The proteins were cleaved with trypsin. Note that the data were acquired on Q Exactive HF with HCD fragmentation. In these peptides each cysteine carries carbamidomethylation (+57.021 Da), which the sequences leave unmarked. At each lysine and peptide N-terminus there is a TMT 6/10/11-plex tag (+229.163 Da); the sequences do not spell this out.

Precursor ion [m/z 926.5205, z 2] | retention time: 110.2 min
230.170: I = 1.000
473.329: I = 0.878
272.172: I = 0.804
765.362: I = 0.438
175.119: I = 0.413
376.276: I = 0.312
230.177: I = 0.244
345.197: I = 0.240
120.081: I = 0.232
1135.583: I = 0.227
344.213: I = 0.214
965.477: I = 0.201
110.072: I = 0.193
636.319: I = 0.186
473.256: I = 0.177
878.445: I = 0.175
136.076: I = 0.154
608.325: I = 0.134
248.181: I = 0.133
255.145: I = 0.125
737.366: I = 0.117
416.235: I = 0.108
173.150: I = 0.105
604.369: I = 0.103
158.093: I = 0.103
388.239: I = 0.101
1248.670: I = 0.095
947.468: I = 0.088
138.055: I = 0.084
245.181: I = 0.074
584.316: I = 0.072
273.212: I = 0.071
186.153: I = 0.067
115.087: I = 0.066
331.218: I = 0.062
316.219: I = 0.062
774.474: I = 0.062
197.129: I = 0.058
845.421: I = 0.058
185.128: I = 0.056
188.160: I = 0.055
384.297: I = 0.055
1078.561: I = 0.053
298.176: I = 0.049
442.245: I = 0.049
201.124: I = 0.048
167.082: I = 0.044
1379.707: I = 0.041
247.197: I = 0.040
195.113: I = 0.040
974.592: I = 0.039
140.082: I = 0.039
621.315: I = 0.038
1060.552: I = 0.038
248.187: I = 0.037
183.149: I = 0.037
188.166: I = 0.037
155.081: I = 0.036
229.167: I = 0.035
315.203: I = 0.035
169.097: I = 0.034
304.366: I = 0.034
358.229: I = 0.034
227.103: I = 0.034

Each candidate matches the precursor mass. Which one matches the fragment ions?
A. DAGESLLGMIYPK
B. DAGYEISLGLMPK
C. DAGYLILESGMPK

B, DAGYEISLGLMPK.

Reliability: 0.99
Explained peaks:
- immonium Y, 136.076
- internal IS, 201.124
- intact tag, 230.170
- b1, 345.197
- y1, 376.276
- a2, 388.239
- b2, 416.235
- b3, 473.256
- y2, 473.329
- y3, 604.369
- a4, 608.325
- b4, 636.319
- a5, 737.366
- b5, 765.362
- y5, 774.474
- b6, 878.445
- b7-H2O, 947.468
- b7, 965.477
- y7, 974.592
- b8-H2O, 1060.552
- b8, 1078.561
- b9, 1135.583
- b10, 1248.670
- b11, 1379.707